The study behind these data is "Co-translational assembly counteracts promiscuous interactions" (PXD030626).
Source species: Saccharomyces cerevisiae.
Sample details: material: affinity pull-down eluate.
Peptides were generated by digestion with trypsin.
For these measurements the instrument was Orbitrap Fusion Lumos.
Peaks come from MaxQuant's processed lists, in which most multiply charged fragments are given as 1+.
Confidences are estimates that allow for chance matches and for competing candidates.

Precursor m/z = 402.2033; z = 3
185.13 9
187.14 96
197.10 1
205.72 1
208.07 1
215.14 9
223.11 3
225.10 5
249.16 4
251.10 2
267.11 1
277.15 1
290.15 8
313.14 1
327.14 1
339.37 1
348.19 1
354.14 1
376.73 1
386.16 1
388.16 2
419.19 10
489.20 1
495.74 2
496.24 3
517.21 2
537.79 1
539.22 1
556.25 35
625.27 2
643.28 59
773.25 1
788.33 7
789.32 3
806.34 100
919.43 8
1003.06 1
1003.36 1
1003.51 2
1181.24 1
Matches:
1. TIAIYSHEDR: secure
Monoisotopic mass: 1203.5884 Da | Bond coverage: 7 of 9 | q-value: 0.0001 | Precursor neutral mass: 1203.588 Da | Order taken from the database: T1-I2, D9-R10
Assigned peaks: y6 = 806.34, a2 = 187.14, y5 = 643.28, y4 = 556.25, y3 = 419.19, internal IA = 185.13, b2 = 215.14, y7 = 919.43, y2 = 290.15, y6-H2O = 788.33, internal SH = 225.10, internal IY-CO = 249.16, y6-NH3 = 789.32, internal YS-CO = 223.11, internal YS = 251.10, y5-H2O = 625.27, y8 2+ = 495.74, internal YSHE = 517.21, internal YSH = 388.16, internal HE = 267.11, y5-H2O 2+ = 313.14, internal IY = 277.15, y4-NH3 = 539.22, internal SH-CO = 197.10, internal AIY = 348.19, internal SHE = 354.14